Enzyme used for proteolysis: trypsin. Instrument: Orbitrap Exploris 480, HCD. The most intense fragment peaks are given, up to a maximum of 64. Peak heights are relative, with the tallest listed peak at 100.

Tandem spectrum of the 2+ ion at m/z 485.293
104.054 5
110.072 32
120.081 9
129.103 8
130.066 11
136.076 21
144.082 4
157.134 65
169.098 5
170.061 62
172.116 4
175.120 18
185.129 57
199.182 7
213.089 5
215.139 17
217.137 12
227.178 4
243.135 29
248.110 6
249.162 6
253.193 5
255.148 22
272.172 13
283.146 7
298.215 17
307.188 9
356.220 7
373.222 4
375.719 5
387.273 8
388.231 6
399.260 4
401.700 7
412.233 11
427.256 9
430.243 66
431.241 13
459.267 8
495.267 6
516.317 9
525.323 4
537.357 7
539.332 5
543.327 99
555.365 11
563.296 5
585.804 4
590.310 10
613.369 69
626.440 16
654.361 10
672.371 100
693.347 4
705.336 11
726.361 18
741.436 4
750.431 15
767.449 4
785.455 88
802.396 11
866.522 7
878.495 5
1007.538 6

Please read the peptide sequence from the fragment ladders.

Precursor neutral mass is 968.571 Da (m/z 485.293, charge state 2+).

Reading the y ions from the C-terminus, with water plus a proton (19.018) as the start:
y1 175.120: +156.102 = R
y2 272.172: +97.052 = P
y3 373.222: +101.050 = T
y4 430.243: +57.021 = G
y5 543.327: +113.084 = L/I
y6 672.371: +129.044 = E
y7 785.455: +113.084 = L/I
Remaining mass between the last y ion and MH+: 184.12 = a gap that fits A + L/I (order open)

Starting from a proton (1.007), the b series reads from the N-terminus:
b2 185.129: +184.122 = a gap that fits A + L/I (order open)
b3 298.215: +113.086 = L/I
b4 427.256: +129.041 = E

From these steps alone: [184.122 Da]LELGTPR. Leu and Ile weigh the same, so both are written L.

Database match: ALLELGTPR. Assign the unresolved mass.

The gap of 184.122 is AL, calculated 184.121.
Whole peptide: calculated 968.565 Da, measured 968.571.

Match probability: 99%
Assignments: {"175.120": "y1", "272.172": "y2", "373.222": "y3", "430.243": "y4", "543.327": "y5", "672.371": "y6", "785.455": "y7", "185.129": "b2", "298.215": "b3", "427.256": "b4", "255.148": "y2-NH3", "412.233": "y4-H2O", "654.361": "y6-H2O", "767.449": "y7-H2O", "157.134": "a2", "399.260": "a4", "199.182": "int(LL-CO)", "215.139": "int(LE-CO)", "227.178": "int(LL)", "243.135": "int(LE)", "356.220": "int(LLE)"}
Probable co-eluting peptide: RLVVSVPDMAAAAR, charge 3, m/z 485.94; its peaks: y4 388.231, y5 459.267, b5 555.365, y6 590.310, y7 705.336, y8 802.396